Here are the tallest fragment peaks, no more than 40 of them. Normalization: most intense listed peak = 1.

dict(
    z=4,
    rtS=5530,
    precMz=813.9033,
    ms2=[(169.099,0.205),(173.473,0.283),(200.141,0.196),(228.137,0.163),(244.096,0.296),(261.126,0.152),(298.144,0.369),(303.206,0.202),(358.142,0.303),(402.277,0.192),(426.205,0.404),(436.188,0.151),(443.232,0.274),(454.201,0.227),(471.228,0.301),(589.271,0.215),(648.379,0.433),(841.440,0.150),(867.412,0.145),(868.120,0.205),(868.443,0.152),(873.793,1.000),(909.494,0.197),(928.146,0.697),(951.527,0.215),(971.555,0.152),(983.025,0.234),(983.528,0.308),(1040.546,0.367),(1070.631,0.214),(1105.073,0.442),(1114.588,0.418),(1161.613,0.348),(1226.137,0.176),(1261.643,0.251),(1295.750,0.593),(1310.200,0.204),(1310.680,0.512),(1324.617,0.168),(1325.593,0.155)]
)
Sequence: GGENIYPAELEDFFHTHPQVQDVQVVGVK
Probability correct: 99%
Mods: none; Elemental formula: C147H218N38O46; Error: -1.4 ppm; Intensity explained: 74%; Backbone bonds with an ion: 16 of 28; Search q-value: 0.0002; Precursor neutral mass: 3251.584 Da; Residues the ladder does not order: G1-E3, F14-H17, P18-Q19, Q21-V25, G27-K29
What each peak is:
303.206	y3 +GVK
402.277	y4 +V
971.555	y9
1070.631	y10 +V
1295.750	y12 +PQ
648.379	y12²⁺
909.494	y16²⁺
983.025	y17²⁺ +F
1040.546	y18²⁺ +D
1105.073	y19²⁺ +E
1161.613	y20²⁺ +L
1226.137	y21²⁺ +E
1261.643	y22²⁺ +A
841.440	y22³⁺
1310.200	y23²⁺ +P
873.793	y23³⁺
928.146	y24³⁺ +Y
244.096	b3 +GGE
358.142	b4 +N
471.228	b5 +I
454.201	b5-NH3
443.232	a5
169.099	int PA
200.141	int NI-CO
228.137	int NI
261.126	int YP
298.144	int PAE
983.528	y17²⁺+i

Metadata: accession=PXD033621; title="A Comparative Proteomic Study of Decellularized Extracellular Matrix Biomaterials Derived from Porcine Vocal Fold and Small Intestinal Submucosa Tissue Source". Sample from Sus scrofa. Recorded for this sample: material: small intestinal submucosa; treatment: decellularized (commercial). The digesting enzyme was trypsin. For these measurements the instrument was Orbitrap Fusion.